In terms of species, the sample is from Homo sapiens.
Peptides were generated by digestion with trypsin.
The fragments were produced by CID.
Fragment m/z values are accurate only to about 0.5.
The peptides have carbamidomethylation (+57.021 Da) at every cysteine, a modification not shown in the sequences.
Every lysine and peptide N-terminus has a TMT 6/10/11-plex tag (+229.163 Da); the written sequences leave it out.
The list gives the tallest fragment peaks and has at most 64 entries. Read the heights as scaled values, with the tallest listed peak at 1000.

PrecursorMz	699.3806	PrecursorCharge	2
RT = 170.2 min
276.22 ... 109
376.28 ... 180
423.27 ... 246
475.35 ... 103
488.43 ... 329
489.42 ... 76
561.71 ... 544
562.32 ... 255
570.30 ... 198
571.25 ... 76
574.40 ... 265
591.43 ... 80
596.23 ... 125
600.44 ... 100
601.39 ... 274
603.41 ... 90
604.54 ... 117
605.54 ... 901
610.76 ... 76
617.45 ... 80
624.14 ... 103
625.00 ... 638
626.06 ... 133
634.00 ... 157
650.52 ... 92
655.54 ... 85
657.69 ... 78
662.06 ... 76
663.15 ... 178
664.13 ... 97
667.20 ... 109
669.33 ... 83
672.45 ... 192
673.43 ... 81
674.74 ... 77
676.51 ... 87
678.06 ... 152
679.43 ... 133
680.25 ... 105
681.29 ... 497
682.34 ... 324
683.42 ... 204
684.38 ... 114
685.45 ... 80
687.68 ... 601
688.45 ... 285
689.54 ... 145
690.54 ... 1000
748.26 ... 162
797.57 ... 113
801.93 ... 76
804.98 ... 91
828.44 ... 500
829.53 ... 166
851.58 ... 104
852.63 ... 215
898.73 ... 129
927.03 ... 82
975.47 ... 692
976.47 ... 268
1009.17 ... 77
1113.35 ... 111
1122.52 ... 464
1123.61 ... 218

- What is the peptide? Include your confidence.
  EEIVQFFSGL
Assignment confidence: confident, 99%
Next best: -

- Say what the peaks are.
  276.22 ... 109 [y3]
376.28 ... 180 [?]
423.27 ... 246 [y4]
475.35 ... 103 [?]
488.43 ... 329 [b2]
489.42 ... 76 [b2 isotope]
561.71 ... 544 [?]
562.32 ... 255 [?]
570.30 ... 198 [y5]
571.25 ... 76 [y5 isotope]
574.40 ... 265 [?]
591.43 ... 80 [?]
596.23 ... 125 [?]
600.44 ... 100 [?]
601.39 ... 274 [b3]
603.41 ... 90 [?]
604.54 ... 117 [?]
605.54 ... 901 [?]
610.76 ... 76 [?]
617.45 ... 80 [?]
624.14 ... 103 [?]
625.00 ... 638 [?]
626.06 ... 133 [?]
634.00 ... 157 [?]
650.52 ... 92 [?]
655.54 ... 85 [?]
657.69 ... 78 [?]
662.06 ... 76 [?]
663.15 ... 178 [?]
664.13 ... 97 [?]
667.20 ... 109 [?]
669.33 ... 83 [?]
672.45 ... 192 [a4]
673.43 ... 81 [?]
674.74 ... 77 [?]
676.51 ... 87 [?]
678.06 ... 152 [?]
679.43 ... 133 [?]
680.25 ... 105 [?]
681.29 ... 497 [y6-NH3]
682.34 ... 324 [?]
683.42 ... 204 [?]
684.38 ... 114 [?]
685.45 ... 80 [?]
687.68 ... 601 [?]
688.45 ... 285 [?]
689.54 ... 145 [?]
690.54 ... 1000 [prec-H2O^2]
748.26 ... 162 [?]
797.57 ... 113 [y7]
801.93 ... 76 [?]
804.98 ... 91 [?]
828.44 ... 500 [b5]
829.53 ... 166 [b5 isotope]
851.58 ... 104 [?]
852.63 ... 215 [?]
898.73 ... 129 [?]
927.03 ... 82 [?]
975.47 ... 692 [b6]
976.47 ... 268 [b6 isotope]
1009.17 ... 77 [?]
1113.35 ... 111 [?]
1122.52 ... 464 [b7]
1123.61 ... 218 [b7 isotope]